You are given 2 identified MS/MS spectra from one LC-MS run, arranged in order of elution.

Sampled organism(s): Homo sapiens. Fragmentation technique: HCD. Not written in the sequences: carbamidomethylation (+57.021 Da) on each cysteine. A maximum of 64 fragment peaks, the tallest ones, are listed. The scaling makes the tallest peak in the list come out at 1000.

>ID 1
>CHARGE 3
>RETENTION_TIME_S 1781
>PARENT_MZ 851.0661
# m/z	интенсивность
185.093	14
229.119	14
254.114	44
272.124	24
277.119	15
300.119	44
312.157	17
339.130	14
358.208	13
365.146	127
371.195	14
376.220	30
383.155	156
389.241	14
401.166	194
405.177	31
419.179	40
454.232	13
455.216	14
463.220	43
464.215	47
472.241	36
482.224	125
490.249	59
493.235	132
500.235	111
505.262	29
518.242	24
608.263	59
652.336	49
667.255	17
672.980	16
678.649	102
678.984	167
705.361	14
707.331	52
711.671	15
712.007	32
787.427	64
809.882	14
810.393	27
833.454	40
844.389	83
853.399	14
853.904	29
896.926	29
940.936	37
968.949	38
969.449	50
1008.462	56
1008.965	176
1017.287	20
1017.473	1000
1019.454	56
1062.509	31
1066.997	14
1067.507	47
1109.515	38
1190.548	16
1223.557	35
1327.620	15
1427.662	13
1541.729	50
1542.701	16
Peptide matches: {"Q(deam)STTVPGSSSGPLQNHQHVDSSSGR": 0.99}
Formula: C102H163N35O42
Calculated monoisotopic mass: 2550.1695 Da
Precursor error: +2.7 ppm
Explained intensity: 57%
From protein: AMMECR1-like protein (AMMECR1L, Q6DCA0)
Ion assignments:
- 1017.473: y20²⁺
- 401.166: b4-H2O
- 1008.965: y20-NH3²⁺
- 493.235: y5
- 500.235: b5-H2O
- 844.389: y8
- 608.263: y6
- 490.249: a5
- 1008.462: y20-H2O²⁺
- 707.331: y7
- 969.449: y19²⁺ isotope
- 300.119: b3-H2O
- 419.179: b4
- 968.949: y19²⁺
- 1109.515: y10
- 1223.557: y11
- 896.926: y17²⁺
- 518.242: b5
- 1066.997: y21²⁺
- 809.882: y15²⁺
- 853.399: y16²⁺

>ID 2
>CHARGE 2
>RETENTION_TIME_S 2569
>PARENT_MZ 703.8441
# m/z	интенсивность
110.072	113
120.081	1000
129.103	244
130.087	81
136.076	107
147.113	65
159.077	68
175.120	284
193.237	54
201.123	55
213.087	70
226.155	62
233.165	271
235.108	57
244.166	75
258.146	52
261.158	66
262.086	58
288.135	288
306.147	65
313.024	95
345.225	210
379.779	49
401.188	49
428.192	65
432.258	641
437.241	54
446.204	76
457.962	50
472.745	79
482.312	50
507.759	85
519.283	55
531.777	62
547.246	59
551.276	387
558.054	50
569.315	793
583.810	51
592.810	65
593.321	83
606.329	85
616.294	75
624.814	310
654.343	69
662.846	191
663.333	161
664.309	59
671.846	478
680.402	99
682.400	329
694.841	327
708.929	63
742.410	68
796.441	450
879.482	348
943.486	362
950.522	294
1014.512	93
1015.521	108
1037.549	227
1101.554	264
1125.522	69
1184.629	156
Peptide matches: {"GTFSAM(ox)NLHSGLR": 0.99}
Formula: C59H95N19O19S
Calculated monoisotopic mass: 1405.6772 Da
Precursor error: -2.5 ppm
Explained intensity: 73%
Ion assignments:
- 120.081: F immonium
- 569.315: y5
- 432.258: y4
- 671.846: precursor-CH4SO²⁺
- 796.441: y7
- 551.276: y10²⁺
- 943.486: y8
- 879.482: y8-CH4SO
- 682.400: y6
- 694.841: precursor-H2O²⁺
- 624.814: y11²⁺
- 950.522: y9-CH4SO
- 288.135: b3-H2O
- 175.120: y1
- 1101.554: y10
- 1037.549: y10-CH4SO
- 345.225: y3
- 110.072: H immonium
- 1015.521: y9 isotope
- 1014.512: y9
- 507.759: y9²⁺
- 446.204: b5-H2O
- 616.294: y11-NH3²⁺
- 159.077: b2
- 592.810: y11-CH4SO²⁺
- 306.147: b3
- 262.086: int. M(ox)N
- 235.108: int. FS
- 519.283: y10-CH4SO²⁺
- 258.146: int. SGL